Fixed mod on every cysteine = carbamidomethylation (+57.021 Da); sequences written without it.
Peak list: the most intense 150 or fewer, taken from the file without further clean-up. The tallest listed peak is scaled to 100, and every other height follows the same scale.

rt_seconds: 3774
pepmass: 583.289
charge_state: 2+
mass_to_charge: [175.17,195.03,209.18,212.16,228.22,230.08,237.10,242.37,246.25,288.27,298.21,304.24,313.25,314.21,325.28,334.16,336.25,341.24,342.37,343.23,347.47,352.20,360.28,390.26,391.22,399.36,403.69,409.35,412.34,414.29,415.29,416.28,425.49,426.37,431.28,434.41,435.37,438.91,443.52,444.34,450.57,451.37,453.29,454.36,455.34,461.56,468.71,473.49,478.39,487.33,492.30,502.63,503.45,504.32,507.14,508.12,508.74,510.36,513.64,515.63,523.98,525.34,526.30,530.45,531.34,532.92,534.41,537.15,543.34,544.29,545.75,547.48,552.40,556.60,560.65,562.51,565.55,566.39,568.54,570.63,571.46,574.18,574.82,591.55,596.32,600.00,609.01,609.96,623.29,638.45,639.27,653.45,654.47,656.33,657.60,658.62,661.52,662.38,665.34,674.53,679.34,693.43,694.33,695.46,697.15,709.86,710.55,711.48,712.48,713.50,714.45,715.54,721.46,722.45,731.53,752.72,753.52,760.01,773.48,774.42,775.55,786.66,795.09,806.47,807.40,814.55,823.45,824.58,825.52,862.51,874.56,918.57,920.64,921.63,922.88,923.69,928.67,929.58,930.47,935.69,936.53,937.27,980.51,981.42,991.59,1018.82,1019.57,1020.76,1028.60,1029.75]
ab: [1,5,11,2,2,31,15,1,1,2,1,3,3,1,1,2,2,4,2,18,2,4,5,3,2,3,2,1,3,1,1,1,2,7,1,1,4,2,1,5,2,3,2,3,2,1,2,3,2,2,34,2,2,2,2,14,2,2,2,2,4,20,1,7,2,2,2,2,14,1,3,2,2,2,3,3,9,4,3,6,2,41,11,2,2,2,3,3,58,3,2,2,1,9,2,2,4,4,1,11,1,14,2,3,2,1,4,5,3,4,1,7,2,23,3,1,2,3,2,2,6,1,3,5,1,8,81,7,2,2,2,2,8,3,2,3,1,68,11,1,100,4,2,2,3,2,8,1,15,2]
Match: TQITVMGMER
Probability correct: 99%
PTMs: none
Calculated monoisotopic mass: 1164.5631 Da
Explained intensity: 51%
Bond coverage: 8 of 9
Protein match: Lactate utilization protein B (lutB, O07021)
Position in protein: 235-244
Species: Bacillus subtilis
Stretches of unproven order: T1-Q2
Labelled peaks: 212.16 b2-H2O, 230.08 b2, 304.24 y2, 343.23 b3, 426.37 b4-H2O, 435.37 y3, 444.34 b4, 492.30 y4, 525.34 b5-H2O, 543.34 b5, 544.29 b5 M+1, 574.18 prec-H2O²⁺, 623.29 y5, 656.33 b6-H2O, 674.53 b6, 713.50 b7-H2O, 722.45 y6, 731.53 b7, 823.45 y7, 824.58 y7 M+1, 862.51 b8, 918.57 y8-H2O, 936.53 y8, 991.59 b9

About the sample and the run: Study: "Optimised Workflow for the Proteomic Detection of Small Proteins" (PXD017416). Sample origin: Bacillus subtilis subsp. subtilis str. 168. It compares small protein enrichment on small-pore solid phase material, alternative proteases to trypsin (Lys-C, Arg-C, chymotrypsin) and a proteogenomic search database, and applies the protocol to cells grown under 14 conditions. The peptides come from proteins digested with trypsin. Tandem mass spectra were obtained by CID. Expect fragment mass errors of up to 0.5 m/z.